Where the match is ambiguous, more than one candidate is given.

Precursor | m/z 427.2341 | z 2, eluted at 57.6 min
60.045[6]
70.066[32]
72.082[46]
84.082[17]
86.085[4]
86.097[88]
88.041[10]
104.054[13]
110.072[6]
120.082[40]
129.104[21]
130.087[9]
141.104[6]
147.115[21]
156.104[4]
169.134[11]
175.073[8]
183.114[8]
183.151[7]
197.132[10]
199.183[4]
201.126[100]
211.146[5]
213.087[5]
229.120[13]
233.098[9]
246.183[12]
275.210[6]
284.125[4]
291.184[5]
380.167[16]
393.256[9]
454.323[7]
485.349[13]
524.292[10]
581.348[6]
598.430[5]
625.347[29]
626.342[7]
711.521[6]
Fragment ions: 147.115 [y1], 246.183 [y2], 393.256 [y3], 524.292 [y4], 625.347 [y5], 229.120 [b2], 129.104 [y1-H2O], 130.087 [y1-NH3], 88.041 [a1], 201.126 [a2], 233.098 [internal-TM], 380.167 [internal-TMF], 72.082 [imm(V)], 84.082 [imm(K-NH3)], 86.097 [imm(L/I)], 104.054 [imm(M)], 120.082 [imm(F)]
Peptide matches: {"DLTMFVK": "secure"}
Molecular formula: C39H64N8O11S
Monoisotopic mass: 852.4415 Da
Precursor error: +14.2 ppm
Backbone bonds with an ion: 5 of 6
Protein: Prolyl 3-hydroxylase 2 (P3H2, Q8IVL5)
Residues: 367-373
Neutral mass: 852.454 Da
Termini: one end was not made by the enzyme

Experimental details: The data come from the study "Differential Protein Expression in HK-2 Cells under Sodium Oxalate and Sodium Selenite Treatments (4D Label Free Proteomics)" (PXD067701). Sampled organism(s): Homo sapiens. The enzyme used for digestion was trypsin. The mass spectrometer used was Q Exactive, with HCD as the fragmentation method.